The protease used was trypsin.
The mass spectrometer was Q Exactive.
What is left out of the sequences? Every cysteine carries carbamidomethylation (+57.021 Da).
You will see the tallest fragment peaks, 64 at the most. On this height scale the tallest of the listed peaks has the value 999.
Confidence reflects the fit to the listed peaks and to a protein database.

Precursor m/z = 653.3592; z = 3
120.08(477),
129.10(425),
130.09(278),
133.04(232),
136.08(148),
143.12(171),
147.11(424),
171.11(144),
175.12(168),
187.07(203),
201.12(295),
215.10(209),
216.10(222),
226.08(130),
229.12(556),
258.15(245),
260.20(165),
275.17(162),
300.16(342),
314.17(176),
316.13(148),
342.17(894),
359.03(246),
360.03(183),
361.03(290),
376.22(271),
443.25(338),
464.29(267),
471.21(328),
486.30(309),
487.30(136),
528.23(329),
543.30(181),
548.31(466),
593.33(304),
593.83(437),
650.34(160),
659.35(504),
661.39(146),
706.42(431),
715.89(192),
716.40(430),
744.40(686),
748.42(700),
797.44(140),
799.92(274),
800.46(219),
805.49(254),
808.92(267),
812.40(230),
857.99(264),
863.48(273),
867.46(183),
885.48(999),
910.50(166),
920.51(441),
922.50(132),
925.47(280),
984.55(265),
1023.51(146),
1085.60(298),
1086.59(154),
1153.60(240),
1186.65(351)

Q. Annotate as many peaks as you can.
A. 147.11 y1, 260.20 y2, 464.29 y4, 593.33 y5, 706.42 y6, 805.49 y7, 920.51 y8, 857.99 y15²⁺, 812.40 b7, 925.47 b8, 1153.60 b10, 129.10 y1-H2O, 130.09 y1-NH3, 226.08 b2-H2O, 216.10 a2, 300.16 int. LEG, 120.08 imm F

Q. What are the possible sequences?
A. NEDSRPLLLDVLEGFLK
Confidence: 99%

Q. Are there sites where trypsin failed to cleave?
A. Missed cleavages: none.